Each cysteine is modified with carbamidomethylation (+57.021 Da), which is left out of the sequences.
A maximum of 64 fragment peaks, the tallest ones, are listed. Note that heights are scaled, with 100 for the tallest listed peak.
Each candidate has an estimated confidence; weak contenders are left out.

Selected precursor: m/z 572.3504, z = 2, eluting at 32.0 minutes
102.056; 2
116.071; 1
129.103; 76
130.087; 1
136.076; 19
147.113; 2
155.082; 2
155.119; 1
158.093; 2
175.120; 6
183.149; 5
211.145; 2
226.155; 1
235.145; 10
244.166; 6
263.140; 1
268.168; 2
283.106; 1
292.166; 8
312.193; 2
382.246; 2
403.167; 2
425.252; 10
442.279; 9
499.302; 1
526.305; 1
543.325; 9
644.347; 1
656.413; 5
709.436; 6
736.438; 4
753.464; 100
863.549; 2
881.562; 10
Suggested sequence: VYKPITPGLR
Match probability: 99%
Mods: none; Formula: C54H90N14O13; Monoisotopic mass: 1142.6812 Da; Bonds covered: 6 of 9; From protein: Large ribosomal subunit protein uL2 (rplB, A0A0B7GXP4); Precursor neutral mass: 1142.686 Da; Residues whose order the peaks leave open: V1-Y2, P7-L9
Explained peaks:
175.120 y1
442.279 y4
543.325 y5
656.413 y6
753.464 y7
881.562 y8
263.140 b2
158.093 y1-NH3
425.252 y4-NH3
526.305 y5-NH3
736.438 y7-NH3
863.549 y8-H2O
235.145 a2
155.082 int(PG)
183.149 int(PI-CO)
211.145 int(PI)
226.155 int(KP)
268.168 int(PGL)
292.166 int(YK)
312.193 int(PIT)
136.076 imm. Y

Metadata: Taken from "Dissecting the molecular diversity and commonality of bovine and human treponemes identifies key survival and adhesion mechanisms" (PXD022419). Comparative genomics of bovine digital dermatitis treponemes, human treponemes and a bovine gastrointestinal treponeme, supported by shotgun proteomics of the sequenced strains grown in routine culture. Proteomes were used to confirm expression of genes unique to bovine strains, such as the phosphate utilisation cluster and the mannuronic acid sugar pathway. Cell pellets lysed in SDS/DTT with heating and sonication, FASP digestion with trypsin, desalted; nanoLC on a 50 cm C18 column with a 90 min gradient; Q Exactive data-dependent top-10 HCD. Protease: trypsin. Measured on Q Exactive.